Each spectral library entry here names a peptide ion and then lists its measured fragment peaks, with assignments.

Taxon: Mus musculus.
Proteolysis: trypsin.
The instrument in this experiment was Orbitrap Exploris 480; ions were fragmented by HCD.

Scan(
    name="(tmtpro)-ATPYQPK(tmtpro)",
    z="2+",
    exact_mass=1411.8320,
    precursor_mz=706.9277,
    ms2={175.12: 9, 230.17: 22, 233.18: 9, 305.21: (22, "intact tag"), 348.26: (11, "a(1)"), 376.25: (38, "b(1)"), 388.29: 9, 389.18: (8, "int PYQ"), 433.27: 7, 449.31: (7, "a(2)"), 451.32: (25, "y(1)"), 452.25: 11, 460.27: (11, "y(5)-NH3++"), 465.26: 7, 474.27: 7, 477.30: (41, "b(2)"), 500.78: 21, 513.79: 12, 522.79: 8, 537.83: 15, 538.35: 23, 548.38: (100, "y(2)"), 571.32: 10, 651.44: 13, 658.43: (7, "y(3)-H2O"), 659.41: (14, "y(3)-NH3"), 689.48: 17, 709.42: (9, "a(4)"), 737.42: (16, "b(4)"), 837.48: (8, "a(5)"), 865.48: (24, "b(5)"), 903.50: 11, 919.53: (34, "y(5)-NH3"), 929.52: 7, 936.55: (21, "y(5)"), 947.53: 11, 977.60: 10, 1074.65: 7, 1256.72: 8, 1257.72: 9}
)
Posterior probability: 0.99

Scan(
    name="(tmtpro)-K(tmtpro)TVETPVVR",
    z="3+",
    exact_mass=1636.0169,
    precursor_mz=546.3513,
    ms2={110.07: 66, 158.09: (22, "y(1)-NH3"), 169.13: 13, 175.12: (100, "y(1)"), 197.13: 14, 230.17: 32, 233.18: 18, 257.16: (16, "y(2)-NH3"), 305.22: (30, "intact tag"), 388.29: 16, 418.30: 14, 433.27: 36, 451.32: 31, 453.28: (15, "y(4)-NH3"), 469.32: (14, "b(3)++"), 470.31: (32, "y(4)"), 519.35: 18, 527.33: 17, 533.84: (38, "b(4)++"), 571.36: (52, "y(5)"), 575.36: (16, "b(5)-H2O++"), 584.37: (45, "b(5)++"), 700.40: (15, "y(6)"), 738.45: 34, 738.95: 45, 740.46: 33, 740.96: 39, 741.46: 54, 799.47: (14, "y(7)"), 900.52: (37, "y(8)"), 931.50: 21, 937.52: 17, 1312.76: 14, 1314.76: 54, 1316.76: 42, 1320.78: 19, 1322.78: 48, 1324.79: 50, 1326.79: 50, 1328.79: 36}
)
Posterior probability: 0.99

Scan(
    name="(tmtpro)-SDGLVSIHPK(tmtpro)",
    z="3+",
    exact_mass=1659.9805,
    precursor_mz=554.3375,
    ms2={110.07: (100, "imm. H"), 166.06: 3, 169.10: (3, "int VS-H2O"), 187.11: (3, "int VS"), 230.17: 8, 233.18: 2, 235.12: (6, "int HP"), 251.15: (2, "int IH"), 274.69: (6, "y(2)++"), 305.22: (9, "intact tag"), 319.21: 2, 325.21: 3, 334.22: 2, 343.22: (4, "y(3)++"), 387.24: 2, 388.29: 8, 392.25: (4, "b(1)"), 432.24: 2, 451.32: (22, "y(1)"), 507.28: (11, "b(2)"), 547.37: 5, 548.38: (96, "y(2)"), 564.30: (29, "b(3)"), 649.39: (14, "a(4)"), 649.41: 2, 659.37: (2, "b(4)-H2O"), 667.42: (3, "y(3)-H2O"), 676.38: 3, 677.38: (57, "b(4)"), 685.44: (6, "y(3)"), 748.46: (4, "a(5)"), 776.45: (27, "b(5)"), 835.49: (4, "a(6)"), 845.47: (38, "b(6)-H2O"), 863.48: (31, "b(6)"), 885.55: (3, "y(5)"), 930.56: 2, 948.57: (4, "a(7)"), 958.56: (9, "b(7)-H2O"), 976.57: (5, "b(7)")}
)
Posterior probability: 0.99

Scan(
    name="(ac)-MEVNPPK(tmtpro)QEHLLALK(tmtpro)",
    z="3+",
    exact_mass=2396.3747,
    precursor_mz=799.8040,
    ms2={102.06: (32, "imm. E"), 104.05: (8, "imm. M"), 110.07: (23, "imm. H"), 146.06: (25, "a(1)"), 174.06: (69, "b(1)"), 183.11: 9, 211.11: 9, 230.17: 14, 251.15: (7, "int HL"), 303.10: (100, "b(2)"), 305.22: (13, "intact tag"), 325.15: 10, 374.18: (10, "a(3)"), 388.29: 13, 402.17: (28, "b(3)"), 442.76: 9, 451.32: (46, "y(1)"), 497.30: 16, 511.29: 24, 553.84: 13, 564.41: (36, "y(2)"), 567.84: 15, 624.38: 8, 627.42: (8, "int PPK(tmtpro)"), 628.07: 22, 635.44: (48, "y(3)"), 659.90: 9, 748.53: (45, "y(4)"), 755.48: (9, "int PPK(tmtpro)Q"), 861.61: (20, "y(5)"), 863.03: 8, 863.53: 11, 884.52: (14, "int PPK(tmtpro)QE"), 893.07: (13, "y(10)++"), 924.53: (7, "int PK(tmtpro)QEH"), 941.60: (22, "y(11)++"), 993.59: 8, 998.67: (11, "y(6)"), 1021.58: (13, "int PPK(tmtpro)QEH"), 1134.66: 7}
)
Posterior probability: 0.99

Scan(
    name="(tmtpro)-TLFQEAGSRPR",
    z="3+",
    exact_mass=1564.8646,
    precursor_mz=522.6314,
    ms2={101.07: (19, "imm. Q"), 110.07: 15, 112.09: (12, "imm. R-NH3"), 120.08: (100, "imm. F"), 175.12: (30, "y(1)"), 212.14: 9, 255.15: (18, "y(2)-NH3"), 272.17: (34, "y(2)"), 276.14: (11, "int FQ"), 305.21: (10, "intact tag"), 322.19: (31, "y(6)++"), 406.26: (43, "b(1)"), 487.26: 13, 491.35: (10, "a(2)"), 501.34: (12, "b(2)-H2O"), 519.35: (79, "b(2)"), 555.30: (29, "y(5)-NH3"), 572.33: (15, "y(5)"), 583.33: 11, 601.34: 9, 626.34: (34, "y(6)-NH3"), 638.42: (10, "a(3)"), 643.37: (27, "y(6)"), 666.42: (36, "b(3)"), 702.88: 14, 703.38: 17, 705.38: 13, 705.88: 21, 712.38: 9, 755.38: (25, "y(7)-NH3"), 772.41: (15, "y(7)"), 794.48: (10, "b(4)"), 840.44: 9, 866.41: 13, 883.44: (24, "y(8)-NH3"), 900.47: (11, "y(8)"), 987.50: 9, 1030.51: (19, "y(9)-NH3"), 1047.54: (13, "y(9)"), 1143.60: (13, "y(10)-NH3")}
)
Posterior probability: 0.99